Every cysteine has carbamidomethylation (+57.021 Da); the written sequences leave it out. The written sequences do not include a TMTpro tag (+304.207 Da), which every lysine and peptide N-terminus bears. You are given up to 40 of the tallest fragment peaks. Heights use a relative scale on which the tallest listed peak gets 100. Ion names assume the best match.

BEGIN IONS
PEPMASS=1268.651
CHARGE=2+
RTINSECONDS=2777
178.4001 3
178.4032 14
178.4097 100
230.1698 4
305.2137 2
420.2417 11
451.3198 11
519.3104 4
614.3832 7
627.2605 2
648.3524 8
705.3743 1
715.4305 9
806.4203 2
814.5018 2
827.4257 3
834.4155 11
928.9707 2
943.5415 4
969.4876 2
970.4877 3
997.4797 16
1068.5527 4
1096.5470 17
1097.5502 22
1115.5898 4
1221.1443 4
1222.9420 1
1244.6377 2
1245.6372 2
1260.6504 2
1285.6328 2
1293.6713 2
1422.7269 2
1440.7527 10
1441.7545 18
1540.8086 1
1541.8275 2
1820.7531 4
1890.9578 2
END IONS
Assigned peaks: b7 iso1 (1097.5502), b7 (1096.5470), b6 (997.4797), y1 (451.3198), b1 (420.2417), b5 (834.4155), y10 (1440.7527), y3 (715.4305), b3 (648.3524), y2 (614.3832), b2 (519.3104), y7 (1115.5898), y5 (943.5415), a7 (1068.5527), a5 (806.4203), y4 (814.5018), y8 iso1 (1245.6372), a6 (969.4876), intact tag (305.2137), PVEGDE internal (627.2605), y8 (1244.6377), b4 (705.3743)
Best candidate: DVEGEYVPVEGDEVTYK (confidence 0.99)
Modifications: only the fixed ones | Formula: C101[13C]14H176N20[15N]4O39 | Calculated mass: 2535.2878 Da | Share of listed intensity explained: 47% | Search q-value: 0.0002 | Protein: Calcium-regulated heat-stable protein 1 (CARHSP1, Q9Y2V2) | Specificity: one end was not made by the enzyme | Order taken from the database: P8-V9, G11-D12

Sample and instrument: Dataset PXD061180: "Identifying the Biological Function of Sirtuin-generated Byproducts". Origin (species): Homo sapiens. Sample details: strain: HCT116; material: cell lysate; extract: soluble fraction after 48-58 °C heat gradient; multiplexed treatments: water control, O-acetyl-ADP-ribose, ADP-ribose, nicotinamide, NAD, AMP (1 mM each). Enzymatic digestion was performed using trypsin. MS/MS on Orbitrap Fusion Lumos, fragmentation by HCD.